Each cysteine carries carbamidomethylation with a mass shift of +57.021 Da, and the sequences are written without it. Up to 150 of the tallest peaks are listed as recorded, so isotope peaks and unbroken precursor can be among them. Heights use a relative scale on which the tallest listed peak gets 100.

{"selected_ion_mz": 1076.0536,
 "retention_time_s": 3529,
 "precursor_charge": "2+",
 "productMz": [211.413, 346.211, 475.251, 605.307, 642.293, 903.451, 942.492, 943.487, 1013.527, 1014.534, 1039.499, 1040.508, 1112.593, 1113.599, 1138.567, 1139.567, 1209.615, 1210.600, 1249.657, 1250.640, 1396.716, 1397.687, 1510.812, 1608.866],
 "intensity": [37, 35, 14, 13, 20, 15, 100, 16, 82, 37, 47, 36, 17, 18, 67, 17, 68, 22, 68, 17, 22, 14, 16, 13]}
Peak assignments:
346.211: y4
475.251: y5 +E
942.492: y10
1013.527: y11 +A
1112.593: y12 +V
1249.657: y13 +H
1396.716: y14 +F
1608.866: y16 +VL
642.293: b7
1039.499: b10 +LFH
1138.567: b11 +V
1209.615: b12 +A
605.307: b12++
903.451: b18++
943.487: y10 13C
1014.534: y11 13C
1040.508: b10 13C
1113.599: y12 13C
1139.567: b11 13C
Match: APEGGMVLFHVAPGDVVEAGAK (prob. 0.90)
Modifications: none; Theoretical neutral mass: 2150.0830 Da; Mass error: +4.5 ppm; Share of listed intensity explained: 87%; Bonds covered: 9 of 21; Protein: Succinylglutamate desuccinylase/Aspartoacylase catalytic domain-containing protein (BruAb1_0312, Q57F72); Protein's organism: Brucella abortus; Measured neutral mass: 2150.093 Da

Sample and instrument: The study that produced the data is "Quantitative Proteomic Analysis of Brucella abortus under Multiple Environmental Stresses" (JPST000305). Sample organism: Brucella abortus. Sample conditions: strain: 104-M; material: cells. Digestion enzyme: trypsin. Mass spectrometer: Q Exactive.